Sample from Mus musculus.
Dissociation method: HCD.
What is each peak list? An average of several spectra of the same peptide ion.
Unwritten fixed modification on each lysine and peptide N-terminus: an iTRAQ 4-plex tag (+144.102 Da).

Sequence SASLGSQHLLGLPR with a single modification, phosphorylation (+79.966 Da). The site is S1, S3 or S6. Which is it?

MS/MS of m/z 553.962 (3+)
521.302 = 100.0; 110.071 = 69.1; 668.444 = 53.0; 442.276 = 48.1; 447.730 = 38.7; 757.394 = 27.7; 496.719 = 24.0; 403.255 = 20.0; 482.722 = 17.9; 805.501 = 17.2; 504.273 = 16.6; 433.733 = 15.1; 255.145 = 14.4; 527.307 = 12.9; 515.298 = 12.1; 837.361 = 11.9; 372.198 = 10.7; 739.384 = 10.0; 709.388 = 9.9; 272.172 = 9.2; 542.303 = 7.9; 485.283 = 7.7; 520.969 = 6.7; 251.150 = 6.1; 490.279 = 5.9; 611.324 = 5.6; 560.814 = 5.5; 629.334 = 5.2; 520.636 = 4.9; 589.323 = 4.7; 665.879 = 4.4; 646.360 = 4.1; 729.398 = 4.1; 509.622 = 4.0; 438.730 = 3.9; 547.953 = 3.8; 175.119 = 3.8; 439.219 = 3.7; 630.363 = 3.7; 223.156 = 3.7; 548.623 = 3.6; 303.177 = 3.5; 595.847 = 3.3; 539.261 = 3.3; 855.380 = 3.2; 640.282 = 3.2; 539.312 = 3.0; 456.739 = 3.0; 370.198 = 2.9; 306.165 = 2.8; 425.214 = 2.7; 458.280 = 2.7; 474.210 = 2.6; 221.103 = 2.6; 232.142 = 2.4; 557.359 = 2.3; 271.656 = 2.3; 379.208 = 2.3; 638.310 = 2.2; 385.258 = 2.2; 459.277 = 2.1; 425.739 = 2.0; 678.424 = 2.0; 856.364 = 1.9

The modified residue is S3: SAS(ph)LGSQHLLGLPR. Checked against b1 at 232.142 and b2 at 303.177: S3 fits, no fit for S1. A fit to y10 2+ at 539.312, y11 2+ at 595.847 and b5 at 640.282 is obtained with S3 and not with S6.

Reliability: 0.99
Ions assigned:
imm H	110.07
y1	175.12
int. HL-CO	223.16
b1	232.14
int. HL	251.15
y2-NH3	255.15
y2	272.17
b2	303.18
b3-H3PO4	372.20
int. QHL	379.21
y3	385.26
y7 2+	403.26
y4	442.28
b8-H3PO4 2+	447.73
b4-H3PO4	485.28
b8 2+	496.72
b9-H3PO4 2+	504.27
precursor-H3PO4 3+	521.30
y10 2+	539.31
b5-H3PO4	542.30
precursor-H2O 3+	547.95
b10-H3PO4 2+	560.81
b11-H3PO4 2+	589.32
y11 2+	595.85
b6-H3PO4	629.33
y12-H3PO4 2+	630.36
b11 2+	638.31
b5	640.28
y13-H3PO4 2+	665.88
y6	668.44
b7-H3PO4	757.39
y7	805.50
b7-H2O	837.36
b7	855.38